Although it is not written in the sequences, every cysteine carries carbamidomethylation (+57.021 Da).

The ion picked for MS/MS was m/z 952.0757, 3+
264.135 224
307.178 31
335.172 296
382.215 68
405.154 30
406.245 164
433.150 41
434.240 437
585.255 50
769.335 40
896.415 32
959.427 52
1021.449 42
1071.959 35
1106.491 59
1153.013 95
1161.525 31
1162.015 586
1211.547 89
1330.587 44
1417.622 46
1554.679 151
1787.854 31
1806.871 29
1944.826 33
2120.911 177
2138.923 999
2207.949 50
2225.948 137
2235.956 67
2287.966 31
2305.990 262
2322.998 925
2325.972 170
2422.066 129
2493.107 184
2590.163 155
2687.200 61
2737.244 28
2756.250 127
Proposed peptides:
- S[Phospho]PPAVPSPPSSTDHSSHFSNFNDNSR[Label:13C(6)] - 99%
Modifications: phosphorylation on S1 and a heavy SILAC label on R26; Chemical formula: C111[13C]6H171N36O46P; Precursor mass error: -1.2 ppm; Share of listed intensity explained: 88%; Protein: Probable helicase with zinc finger domain (HELZ, P42694); Protein's organism: Homo sapiens; Order not shown by the fragments: S10-D13, S16-H17, S19-D23, N24-R26
Peak identities: y(19) 2138.923 | y(21) 2322.998 | y(21)^2+ 1162.015 | b(5)-98 434.240 | b(4)-98 335.172 | y(21)-17 2305.990 | b(3)-98 264.135 | y(23) 2493.107 | y(19)-18 2120.911 | y(24) 2590.163 | y(13) 1554.679 | y(20) 2225.948 | y(22) 2422.066 | y(21)-18^2+ 1153.013 | y(22)^2+ 1211.547 | y(3) 382.215 | y(25) 2687.200 | y(9) 1106.491 | y(8) 959.427 | int PPSSTD 585.255 | y(20)-18 2207.949 | y(12) 1417.622 | y(11) 1330.587 | y(18)^2+ 1021.449 | b(4) 433.150 | y(13)-17^2+ 769.335 | y(17) 1944.826 | y(25)^3+ 896.415 | a(4) 405.154

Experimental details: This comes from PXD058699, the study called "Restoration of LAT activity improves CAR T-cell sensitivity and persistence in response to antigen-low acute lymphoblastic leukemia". The sample material stems from Homo sapiens. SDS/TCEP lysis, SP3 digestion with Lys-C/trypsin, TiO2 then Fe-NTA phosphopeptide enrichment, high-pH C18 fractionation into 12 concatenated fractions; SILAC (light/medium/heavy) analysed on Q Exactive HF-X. Peptides were generated by digestion with trypsin. The mass spectrometer used for acquisition was Q Exactive HF-X. These are deconvoluted peaks, so an ion of higher charge, the precursor included, can appear at its 1+ m/z.